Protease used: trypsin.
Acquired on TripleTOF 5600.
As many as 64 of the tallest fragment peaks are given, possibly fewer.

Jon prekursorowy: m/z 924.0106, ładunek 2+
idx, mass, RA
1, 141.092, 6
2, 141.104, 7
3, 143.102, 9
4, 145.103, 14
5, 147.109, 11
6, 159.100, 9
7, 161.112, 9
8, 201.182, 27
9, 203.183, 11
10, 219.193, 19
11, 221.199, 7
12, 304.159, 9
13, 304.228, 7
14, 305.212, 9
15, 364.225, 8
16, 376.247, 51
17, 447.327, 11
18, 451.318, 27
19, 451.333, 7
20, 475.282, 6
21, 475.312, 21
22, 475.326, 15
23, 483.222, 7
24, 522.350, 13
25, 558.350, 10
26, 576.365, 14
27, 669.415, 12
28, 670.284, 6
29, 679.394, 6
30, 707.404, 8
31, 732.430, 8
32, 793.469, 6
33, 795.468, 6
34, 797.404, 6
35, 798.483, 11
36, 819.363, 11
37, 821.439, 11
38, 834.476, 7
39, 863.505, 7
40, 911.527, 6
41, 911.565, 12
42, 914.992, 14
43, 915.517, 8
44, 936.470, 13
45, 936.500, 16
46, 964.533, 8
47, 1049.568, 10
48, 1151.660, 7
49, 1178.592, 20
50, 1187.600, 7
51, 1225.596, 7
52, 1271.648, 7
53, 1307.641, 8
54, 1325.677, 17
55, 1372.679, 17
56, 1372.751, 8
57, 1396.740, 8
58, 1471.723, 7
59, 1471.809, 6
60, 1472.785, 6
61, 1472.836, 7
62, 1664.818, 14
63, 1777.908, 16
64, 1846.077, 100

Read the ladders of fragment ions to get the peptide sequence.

From precursor m/z 924.0106 and charge 2+, the neutral mass comes to 1846.007 Da.

Beginning at water plus a proton (19.018), read the y ions from the C-terminus:
y1 451.318: +432.300 = K(+304.21)
y2 522.350: +71.032 = A
y3 669.415: +147.065 = F
y(n) 1271.648: +602.233 = an open gap
y(n) 1372.679: +101.031 = T
Difference between MH+ and the last y ion: 474.33 = an open gap

The b ions, taken from the N-terminus, build up from a proton (1.007):
b1 376.247: +375.240 = A with the terminal +304.21
b2 475.312: +99.065 = V
b3 576.365: +101.053 = T
b4 707.404: +131.039 = M
b5 821.439: +114.035 = N
b6 936.470: +115.031 = D
b7 1049.568: +113.098 = L/I
b8 1178.592: +129.024 = E
b9 1325.677: +147.085 = F
Final b -> MH+ less water: 503.33 = a gap, perhaps A + K(+304.21)

The assignment is (itraq8)-AVTMNDLEFAK(itraq8), and calculation gives its mass as 1846.012 Da. The mass differences alone cannot distinguish L from I.

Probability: 99%
Labelled peaks:
305.212  intact tag
376.247  b1
447.327  a2
451.318  y1
475.312  b2
522.350  y2
558.350  b3-H2O
576.365  b3
669.415  y3
707.404  b4
821.439  b5
911.565  y5
914.992  precursor-H2O(2+)
915.517  precursor-NH3(2+)
936.470  b6
1049.568  b7
1178.592  b8
1271.648  y8
1307.641  b9-H2O
1325.677  b9
1372.679  y9